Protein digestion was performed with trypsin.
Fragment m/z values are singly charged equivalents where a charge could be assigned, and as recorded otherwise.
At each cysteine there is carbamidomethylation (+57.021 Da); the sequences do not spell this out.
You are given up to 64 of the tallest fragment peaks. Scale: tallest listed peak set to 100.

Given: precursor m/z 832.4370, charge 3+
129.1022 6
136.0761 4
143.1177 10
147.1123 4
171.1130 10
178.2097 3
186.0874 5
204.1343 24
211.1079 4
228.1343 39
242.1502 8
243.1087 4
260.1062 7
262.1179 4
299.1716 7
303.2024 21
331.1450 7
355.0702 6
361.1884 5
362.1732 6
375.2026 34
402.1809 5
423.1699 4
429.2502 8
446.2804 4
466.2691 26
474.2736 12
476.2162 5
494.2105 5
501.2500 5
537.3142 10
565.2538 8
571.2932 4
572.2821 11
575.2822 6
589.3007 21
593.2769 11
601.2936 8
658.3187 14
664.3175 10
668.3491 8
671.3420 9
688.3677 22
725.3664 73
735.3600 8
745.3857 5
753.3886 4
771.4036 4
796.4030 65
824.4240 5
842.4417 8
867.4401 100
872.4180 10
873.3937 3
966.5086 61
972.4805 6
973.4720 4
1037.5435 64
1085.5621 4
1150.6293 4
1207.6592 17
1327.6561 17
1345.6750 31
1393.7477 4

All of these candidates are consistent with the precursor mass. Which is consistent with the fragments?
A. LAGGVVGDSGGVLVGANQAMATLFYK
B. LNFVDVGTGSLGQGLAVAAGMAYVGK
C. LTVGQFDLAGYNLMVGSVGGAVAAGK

Final answer: B, LNFVDVGTGSLGQGLAVAAGMAYVGK. Matching b and y ions: 3 for A, 19 for B and 2 for C.

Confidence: firm
Marked peaks:
y1-H2O: 129.1022
imm(Y): 136.0761
internal LG-CO: 143.1177
y1: 147.1123
internal LG: 171.1130
internal GQ: 186.0874
y2: 204.1343
b2-NH3: 211.1079
b2: 228.1343
internal GLA: 242.1502
internal GQG: 243.1087
internal AGM: 260.1062
internal NF: 262.1179
internal LGQ: 299.1716
y3: 303.2024
internal AAGM: 331.1450
internal NFV: 361.1884
internal FVD: 362.1732
b3: 375.2026
internal GMAY: 423.1699
y4: 466.2691
b4: 474.2736
internal NFVD: 476.2162
b5-H2O: 571.2932
b5: 589.3007
y6: 668.3491
b6-NH3: 671.3420
b6: 688.3677
y7: 725.3664
b7: 745.3857
y8: 796.4030
y9: 867.4401
y10: 966.5086
b10-H2O: 972.4805
b10-NH3: 973.4720
y11: 1037.5435
b11-H2O: 1085.5621
y12: 1150.6293
y13: 1207.6592
b14-H2O: 1327.6561
b14: 1345.6750